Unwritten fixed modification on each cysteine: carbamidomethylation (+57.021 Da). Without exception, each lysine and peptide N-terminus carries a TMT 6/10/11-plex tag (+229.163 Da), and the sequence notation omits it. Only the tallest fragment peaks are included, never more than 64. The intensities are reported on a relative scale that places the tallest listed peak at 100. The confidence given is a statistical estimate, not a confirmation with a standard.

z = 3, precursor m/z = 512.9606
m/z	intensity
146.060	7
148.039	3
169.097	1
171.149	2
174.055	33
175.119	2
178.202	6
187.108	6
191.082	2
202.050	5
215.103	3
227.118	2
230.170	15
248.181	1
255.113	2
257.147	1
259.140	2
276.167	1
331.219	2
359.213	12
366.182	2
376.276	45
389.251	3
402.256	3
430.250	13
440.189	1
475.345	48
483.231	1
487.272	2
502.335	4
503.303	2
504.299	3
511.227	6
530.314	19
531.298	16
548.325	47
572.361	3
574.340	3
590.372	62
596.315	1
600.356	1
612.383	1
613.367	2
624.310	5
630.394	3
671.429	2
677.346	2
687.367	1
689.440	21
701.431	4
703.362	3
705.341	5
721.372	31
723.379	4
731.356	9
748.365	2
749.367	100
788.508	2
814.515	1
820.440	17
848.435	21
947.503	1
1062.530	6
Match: EATW(diox)VVDVK
Posterior probability: 0.90
Formula: C64[13C]8H115N13[15N]2O21
Calculated monoisotopic mass: 1535.8601 Da
Mass error: -0.1 ppm
Matched intensity: 69%
Bonds covered: 8 of 8
Source protein: Sterol carrier protein 2 (Scp2, P32020)
Location: 471-479
Neutral mass: 1535.860 Da
Order not fixed by the main ion series: none
Identified fragments: 187.108 int. VD-CO | 215.103 int. VD | 230.170 tag ion | 331.219 a1 | 359.213 b1 | 376.276 y1 | 402.256 a2 | 430.250 b2 | 475.345 y2 | 503.303 a3 | 531.298 b3 | 572.361 y3-H2O | 590.372 y3 | 671.429 y4-H2O | 689.440 y4 | 721.372 a4 | 731.356 b4-H2O | 749.367 b4 | 788.508 y5 | 820.440 a5 | 848.435 b5 | 947.503 b6 | 1062.530 b7

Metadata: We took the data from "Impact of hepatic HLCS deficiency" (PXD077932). In terms of species, the sample is from Mus musculus. Recorded for this sample: run type: fraction series; material: liver; genotype: Hlcs floxed; time: 24 h fasted; tmt mix: eGFP-injected control and iCre-injected Hlcs liver knockout; fraction: 3. The proteins underwent trypsin digestion. Mass spectrometer: Orbitrap Fusion Lumos. Fragmentation method: HCD.